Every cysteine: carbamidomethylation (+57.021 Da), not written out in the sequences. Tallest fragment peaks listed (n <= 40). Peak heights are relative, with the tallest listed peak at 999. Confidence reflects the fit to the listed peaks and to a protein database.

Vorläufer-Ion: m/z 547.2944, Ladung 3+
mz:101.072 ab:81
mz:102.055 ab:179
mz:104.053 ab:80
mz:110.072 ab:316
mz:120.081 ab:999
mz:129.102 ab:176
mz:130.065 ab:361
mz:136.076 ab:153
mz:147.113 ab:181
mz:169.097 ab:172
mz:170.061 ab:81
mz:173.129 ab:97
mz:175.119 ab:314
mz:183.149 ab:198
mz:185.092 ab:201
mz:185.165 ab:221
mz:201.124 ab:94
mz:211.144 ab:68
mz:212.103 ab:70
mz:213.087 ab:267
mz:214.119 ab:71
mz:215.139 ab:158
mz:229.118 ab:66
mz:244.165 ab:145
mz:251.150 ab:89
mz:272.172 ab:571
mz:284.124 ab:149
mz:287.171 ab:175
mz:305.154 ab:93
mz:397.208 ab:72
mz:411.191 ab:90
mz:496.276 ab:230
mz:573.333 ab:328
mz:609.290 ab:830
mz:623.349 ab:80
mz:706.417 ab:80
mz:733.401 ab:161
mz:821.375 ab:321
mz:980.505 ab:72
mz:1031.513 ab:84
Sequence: VLDPAIPIPDPYSSR
P(correct): 90%
PTMs: none
Monoisotopic mass: 1638.8617 Da
Mass error: -0.2 ppm
Intensity explained: 32%
Cleavages seen: 6 of 14
Protein match: Laminin subunit beta-2 (LAMB2, P55268)
Residues: 221-235
Organism: Homo sapiens
Measured neutral mass: 1638.861 Da
Stretches of unproven order: V1-A5, P9-D10, P11-S14
Ion assignments:
mz:101.072 ab:81 = unassigned
mz:102.055 ab:179 = unassigned
mz:104.053 ab:80 = unassigned
mz:110.072 ab:316 = unassigned
mz:120.081 ab:999 = unassigned
mz:129.102 ab:176 = unassigned
mz:130.065 ab:361 = unassigned
mz:136.076 ab:153 = imm(Y)
mz:147.113 ab:181 = unassigned
mz:169.097 ab:172 = unassigned
mz:170.061 ab:81 = unassigned
mz:173.129 ab:97 = unassigned
mz:175.119 ab:314 = y1
mz:183.149 ab:198 = unassigned
mz:185.092 ab:201 = unassigned
mz:185.165 ab:221 = a2
mz:201.124 ab:94 = unassigned
mz:211.144 ab:68 = unassigned
mz:212.103 ab:70 = unassigned
mz:213.087 ab:267 = unassigned
mz:214.119 ab:71 = unassigned
mz:215.139 ab:158 = unassigned
mz:229.118 ab:66 = unassigned
mz:244.165 ab:145 = unassigned
mz:251.150 ab:89 = unassigned
mz:272.172 ab:571 = unassigned
mz:284.124 ab:149 = DPA internal
mz:287.171 ab:175 = unassigned
mz:305.154 ab:93 = y5(2+)
mz:397.208 ab:72 = LDPA internal
mz:411.191 ab:90 = y7(2+)
mz:496.276 ab:230 = b5
mz:573.333 ab:328 = unassigned
mz:609.290 ab:830 = y5
mz:623.349 ab:80 = unassigned
mz:706.417 ab:80 = b7
mz:733.401 ab:161 = unassigned
mz:821.375 ab:321 = y7
mz:980.505 ab:72 = unassigned
mz:1031.513 ab:84 = y9

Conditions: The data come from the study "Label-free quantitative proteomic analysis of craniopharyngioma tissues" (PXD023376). Biological source: Homo sapiens. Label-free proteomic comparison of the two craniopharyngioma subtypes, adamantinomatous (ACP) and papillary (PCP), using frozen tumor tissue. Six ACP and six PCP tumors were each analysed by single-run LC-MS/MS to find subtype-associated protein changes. Protein cleavage by trypsin. The fragmentation method was HCD, and the measurements were made on Q Exactive Plus.